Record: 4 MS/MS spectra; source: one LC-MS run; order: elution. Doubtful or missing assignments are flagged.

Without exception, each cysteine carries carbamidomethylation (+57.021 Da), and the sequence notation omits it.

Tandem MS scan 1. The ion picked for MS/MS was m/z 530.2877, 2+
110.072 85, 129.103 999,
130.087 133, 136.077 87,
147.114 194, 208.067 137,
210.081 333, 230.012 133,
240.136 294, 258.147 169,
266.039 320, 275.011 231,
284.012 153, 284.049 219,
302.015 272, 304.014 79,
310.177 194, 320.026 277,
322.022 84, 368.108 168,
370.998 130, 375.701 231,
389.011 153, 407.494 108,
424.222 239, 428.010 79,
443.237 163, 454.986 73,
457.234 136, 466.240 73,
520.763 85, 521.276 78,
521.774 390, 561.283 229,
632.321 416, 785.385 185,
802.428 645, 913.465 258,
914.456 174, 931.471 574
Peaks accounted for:
110.072  immonium H
129.103  y1-H2O
130.087  y1-NH3
136.077  immonium Y
147.114  y1
240.136  b2-H2O
258.147  b2
310.177  y2
375.701  b7++
424.222  y3
457.234  b8++
466.240  y8++
521.774  p-NH3++
561.283  y4
632.321  y5
802.428  y7
913.465  b8
931.471  y8
Possible identities: {"KEGIAHNYK": "very strong, 99%"}
Explained intensity: 60%
Order not fixed by the main ion series: G3-I4

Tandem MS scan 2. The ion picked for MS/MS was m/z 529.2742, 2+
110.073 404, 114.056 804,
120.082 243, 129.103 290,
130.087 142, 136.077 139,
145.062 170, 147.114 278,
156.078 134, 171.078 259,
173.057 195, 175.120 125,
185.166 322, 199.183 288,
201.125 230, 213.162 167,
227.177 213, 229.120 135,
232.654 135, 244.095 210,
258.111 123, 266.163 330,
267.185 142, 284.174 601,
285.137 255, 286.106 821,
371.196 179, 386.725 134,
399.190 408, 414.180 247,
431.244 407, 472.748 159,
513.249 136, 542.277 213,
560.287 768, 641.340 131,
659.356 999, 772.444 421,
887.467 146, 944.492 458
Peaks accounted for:
110.073  immonium H
114.056  b1
120.082  immonium F
129.103  y1-H2O
130.087  y1-NH3
145.062  int(GD-CO)
147.114  y1
171.078  b2
173.057  int(GD)
185.166  int(LV-CO)
201.125  int(DL-CO)
213.162  int(LV)
229.120  int(DL)
258.111  a3
266.163  y2-H2O
284.174  y2
285.137  int(FH)
286.106  b3
371.196  a4
386.725  y6++
399.190  b4
414.180  int(EFH)
431.244  y3
472.748  y8++
513.249  int(VEFH)
542.277  y4-H2O
560.287  y4
641.340  y5-H2O
659.356  y5
772.444  y6
887.467  y7
944.492  y8
Possible identities: {"(+42.01)-AGDLVEFHK": "very strong, 99%"}
Explained intensity: 88%
Order not fixed by the main ion series: none

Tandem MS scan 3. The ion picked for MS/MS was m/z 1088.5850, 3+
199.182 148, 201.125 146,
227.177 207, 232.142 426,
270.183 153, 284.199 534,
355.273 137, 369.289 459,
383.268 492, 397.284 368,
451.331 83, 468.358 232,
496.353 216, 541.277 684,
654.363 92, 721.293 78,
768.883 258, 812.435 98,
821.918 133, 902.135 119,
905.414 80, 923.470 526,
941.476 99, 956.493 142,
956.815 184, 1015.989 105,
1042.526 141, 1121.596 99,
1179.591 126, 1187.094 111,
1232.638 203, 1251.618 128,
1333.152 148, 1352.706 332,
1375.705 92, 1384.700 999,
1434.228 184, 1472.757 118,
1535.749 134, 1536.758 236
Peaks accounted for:
199.182  a2
227.177  b2
232.142  y2
270.183  int(GIV)
284.199  b3
369.289  a4
383.268  int(LGIV)
397.284  b4
468.358  a5
496.353  b5
541.277  y5
654.363  y6
768.883  y14++
812.435  y8
923.470  y9-H2O
941.476  y9
1042.526  y10
1121.596  y21++
1179.591  y11
1352.706  y26-CH4SO++
1375.705  y26-H2O++
1384.700  y26++
1434.228  y27++
1472.757  y14-CH4SO
1536.758  y14
Possible identities: {"LLGIVPEANDGHLATLLPM(+15.99)LHTESALPPDGR": "strong, 90%"}
Explained intensity: 79%
Order not fixed by the main ion series: P6-D10, G11-L17, P18-L20, S24-A25, P27-D29, G30-R31

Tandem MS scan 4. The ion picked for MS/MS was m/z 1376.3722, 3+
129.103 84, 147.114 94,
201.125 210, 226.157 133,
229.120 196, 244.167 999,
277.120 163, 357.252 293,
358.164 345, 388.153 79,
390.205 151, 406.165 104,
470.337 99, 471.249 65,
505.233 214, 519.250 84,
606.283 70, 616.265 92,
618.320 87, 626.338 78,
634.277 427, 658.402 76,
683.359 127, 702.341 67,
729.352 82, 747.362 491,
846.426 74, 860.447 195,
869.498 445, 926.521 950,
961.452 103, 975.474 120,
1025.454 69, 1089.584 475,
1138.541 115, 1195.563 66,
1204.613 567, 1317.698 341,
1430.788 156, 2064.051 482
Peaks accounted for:
129.103  y1-H2O
147.114  y1
201.125  int(DL-CO)
226.157  y2-H2O
229.120  int(DL)
244.167  y2
277.120  int(EF)
357.252  y3
358.164  int(DIE)
388.153  int(EFE-H2O)
390.205  int(IEF)
406.165  int(EFE)
470.337  y4
471.249  int(ELLD)
505.233  int(DIEF)
519.250  int(IEFE)
626.338  int(PNGMLL)
658.402  y6
869.498  y8
926.521  y9
1089.584  y10
1204.613  y11
1317.698  y12
1430.788  y13
2064.051  b17
Possible identities: {"RAGDLVEFHKFPN(+0.98)FTFRDIEFELLDYGPNGMLLPK": "moderate, 80%", "RAGDLVEFHKFPNFTFRDIEFELLDYGPNGMLLPK via the M+1 peak": "very weak, 5%"}

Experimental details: The sample was sourced from Homo sapiens. Enzyme used for proteolysis: trypsin. Fragmentation technique: HCD.